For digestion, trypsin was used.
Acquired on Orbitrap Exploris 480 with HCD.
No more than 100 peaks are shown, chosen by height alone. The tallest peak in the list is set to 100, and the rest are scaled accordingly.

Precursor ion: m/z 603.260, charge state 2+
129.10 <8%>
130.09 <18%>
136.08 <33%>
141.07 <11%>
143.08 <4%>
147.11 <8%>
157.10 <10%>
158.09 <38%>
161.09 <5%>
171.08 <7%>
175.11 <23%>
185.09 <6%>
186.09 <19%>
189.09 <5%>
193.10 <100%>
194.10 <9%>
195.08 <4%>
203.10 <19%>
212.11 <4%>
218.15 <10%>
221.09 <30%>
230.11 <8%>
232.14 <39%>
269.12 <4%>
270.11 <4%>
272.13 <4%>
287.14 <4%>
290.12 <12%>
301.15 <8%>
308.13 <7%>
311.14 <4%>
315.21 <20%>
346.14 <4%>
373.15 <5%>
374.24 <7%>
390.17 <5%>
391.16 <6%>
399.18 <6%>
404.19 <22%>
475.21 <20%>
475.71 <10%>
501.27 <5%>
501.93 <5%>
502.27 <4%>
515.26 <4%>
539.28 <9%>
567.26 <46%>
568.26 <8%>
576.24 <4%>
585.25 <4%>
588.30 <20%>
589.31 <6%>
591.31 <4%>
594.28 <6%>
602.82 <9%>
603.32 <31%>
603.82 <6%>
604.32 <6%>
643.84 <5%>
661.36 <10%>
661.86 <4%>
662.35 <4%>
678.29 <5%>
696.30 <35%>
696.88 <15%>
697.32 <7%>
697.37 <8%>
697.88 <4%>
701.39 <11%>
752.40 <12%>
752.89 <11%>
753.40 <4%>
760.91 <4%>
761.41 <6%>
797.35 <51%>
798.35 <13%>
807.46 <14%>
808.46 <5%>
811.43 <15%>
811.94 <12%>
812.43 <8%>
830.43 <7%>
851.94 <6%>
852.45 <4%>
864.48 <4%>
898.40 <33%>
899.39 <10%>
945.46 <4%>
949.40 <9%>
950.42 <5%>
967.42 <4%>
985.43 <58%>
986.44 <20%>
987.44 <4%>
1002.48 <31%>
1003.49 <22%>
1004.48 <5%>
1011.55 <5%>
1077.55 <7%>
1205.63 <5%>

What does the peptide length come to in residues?
The peptide has 11 residues.

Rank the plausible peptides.
GYSTTEYGN[+0.9840]GR
ID confidence: 99%

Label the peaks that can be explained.
imm(Y) 136.08
y(1)-NH3 158.09
int(ST-CO) 161.09
int(ST-H2O) 171.08
int(TT-CO) 175.11
int(TT-H2O) 185.09
int(ST) 189.09
a(2) 193.10
a(2) isotope 194.10
int(TT) 203.10
b(2) 221.09
y(2) 232.14
b(3)-H2O 290.12
b(3) 308.13
y(7)-H2O(2+) 390.17
b(4)-H2O 391.16
y(7)(2+) 399.18
y(4) 404.19
y(5) 567.26
y(5) isotope 568.26
y(6)-H2O 678.29
y(6) 696.30
y(7) 797.35
y(7) isotope 798.35
y(8) 898.40
y(9)-H2O 967.42
y(9) 985.43
y(9) isotope 986.44
y(9) 2nd isotope 987.44

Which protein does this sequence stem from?
Small ribosomal subunit protein uS8 (rpsH, A0A1I3YBQ1, Methylocapsa palsarum), residues 48 to 58.

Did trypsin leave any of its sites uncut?
It has none.

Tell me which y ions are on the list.
y2, y4, y5, y6, y7, y8 and y9.